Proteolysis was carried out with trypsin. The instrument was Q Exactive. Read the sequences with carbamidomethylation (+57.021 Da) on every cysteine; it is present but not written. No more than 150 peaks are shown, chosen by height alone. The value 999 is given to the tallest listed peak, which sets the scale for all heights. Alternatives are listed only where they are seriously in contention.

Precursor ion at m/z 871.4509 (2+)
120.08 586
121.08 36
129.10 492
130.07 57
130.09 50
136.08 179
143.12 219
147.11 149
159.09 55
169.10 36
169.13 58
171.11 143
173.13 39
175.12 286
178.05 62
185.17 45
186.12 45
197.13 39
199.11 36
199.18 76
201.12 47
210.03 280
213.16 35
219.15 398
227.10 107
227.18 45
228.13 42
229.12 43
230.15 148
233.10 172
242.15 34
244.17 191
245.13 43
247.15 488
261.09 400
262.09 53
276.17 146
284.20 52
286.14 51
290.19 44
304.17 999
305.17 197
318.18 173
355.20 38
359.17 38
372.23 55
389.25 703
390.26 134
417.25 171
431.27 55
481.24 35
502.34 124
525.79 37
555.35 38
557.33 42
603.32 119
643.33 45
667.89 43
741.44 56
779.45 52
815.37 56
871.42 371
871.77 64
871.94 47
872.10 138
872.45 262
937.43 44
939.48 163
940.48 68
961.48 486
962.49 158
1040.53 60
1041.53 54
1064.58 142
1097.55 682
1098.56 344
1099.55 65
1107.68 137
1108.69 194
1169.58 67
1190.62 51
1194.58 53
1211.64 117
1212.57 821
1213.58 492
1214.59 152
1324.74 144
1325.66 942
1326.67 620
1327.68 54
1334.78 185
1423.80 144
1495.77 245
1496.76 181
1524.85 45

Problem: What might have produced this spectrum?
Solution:
1. VFGILN[Deamidated]GTCNYILTR | firm

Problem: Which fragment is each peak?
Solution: 120.08 -> imm(F); 121.08 -> imm(F) M+1; 136.08 -> imm(Y); 143.12 -> int(GI-CO); 171.11 -> int(GI); 175.12 -> y1; 199.18 -> int(IL-CO); 201.12 -> int(LN[Deamidated]-CO); 219.15 -> a2; 227.18 -> int(IL); 229.12 -> int(LN[Deamidated]); 247.15 -> b2; 276.17 -> y2; 284.20 -> int(GIL); 286.14 -> int(LN[Deamidated]G); 304.17 -> b3; 305.17 -> b3 M+1; 318.18 -> int(FGI); 389.25 -> y3; 390.26 -> y3 M+1; 417.25 -> b4; 431.27 -> int(FGIL); 502.34 -> y4; 779.45 -> y6; 939.48 -> y7; 940.48 -> y7 M+1; 1040.53 -> y8; 1041.53 -> y8 M+1; 1097.55 -> y9; 1098.56 -> y9 M+1; 1099.55 -> y9 M+2; 1212.57 -> y10; 1213.58 -> y10 M+1; 1325.66 -> y11; 1326.67 -> y11 M+1; 1495.77 -> y13; 1496.76 -> y13 M+1

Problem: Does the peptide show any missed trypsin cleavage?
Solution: Count: 0.

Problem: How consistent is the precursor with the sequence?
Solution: Computed m/z 871.4507, giving +0.2 ppm error.